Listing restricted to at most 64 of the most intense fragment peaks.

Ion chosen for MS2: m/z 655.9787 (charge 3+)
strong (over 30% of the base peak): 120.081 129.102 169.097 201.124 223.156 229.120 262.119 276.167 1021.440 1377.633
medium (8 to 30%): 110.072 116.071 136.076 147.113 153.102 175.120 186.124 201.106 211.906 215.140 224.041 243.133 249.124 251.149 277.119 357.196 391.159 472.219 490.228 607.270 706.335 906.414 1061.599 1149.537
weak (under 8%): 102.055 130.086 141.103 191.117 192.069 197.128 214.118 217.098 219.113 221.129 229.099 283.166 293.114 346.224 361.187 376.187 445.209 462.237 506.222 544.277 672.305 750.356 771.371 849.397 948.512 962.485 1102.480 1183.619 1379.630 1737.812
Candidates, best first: none found
Observed mass: 1964.914 Da

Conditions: Sampled organism(s): Bacillus subtilis subsp. subtilis str. 168. Recorded for this sample: strain: 168. Digestion: trypsin. The mass spectrometer used for acquisition was Q Exactive.